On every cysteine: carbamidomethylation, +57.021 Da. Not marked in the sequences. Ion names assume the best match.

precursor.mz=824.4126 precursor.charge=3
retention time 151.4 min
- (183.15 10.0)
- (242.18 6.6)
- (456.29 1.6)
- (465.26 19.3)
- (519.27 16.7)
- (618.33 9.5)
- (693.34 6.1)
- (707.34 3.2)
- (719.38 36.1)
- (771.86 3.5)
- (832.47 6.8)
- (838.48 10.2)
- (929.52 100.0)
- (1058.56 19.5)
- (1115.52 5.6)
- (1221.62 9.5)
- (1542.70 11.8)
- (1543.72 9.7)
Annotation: 519.27 is y4, 618.33 is y5, 719.38 is y6, 832.47 is y7, 929.52 is y8, 465.26 is y8(2+), 1058.56 is y9, 1221.62 is y10, 1115.52 is y18(2+), 242.18 is b2, 707.34 is b11(2+), 1542.70 is b12, 771.86 is b12(2+)
Sequence: LKEEYKVECAYEPITVWSAR
Certainty: probable, 90%
Other possibilities: n/a
Mods: only the fixed ones
Source protein: Peptide chain release factor 3 (prfC, Q88PH8)
Position in protein: 450-469
Order taken from the database: L1-K2, E3-A10, W17-R20

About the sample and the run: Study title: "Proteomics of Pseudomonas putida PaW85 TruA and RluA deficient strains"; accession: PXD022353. Sample origin: Pseudomonas putida KT2440. The sample: strain: PaW85 (KT2440 isogenic); material: whole cells; genotype: rluA deletion; medium: M9 glucose + casamino acids; time: mid-log phase. Digestion was done with trypsin. Instrument used: LTQ Orbitrap XL.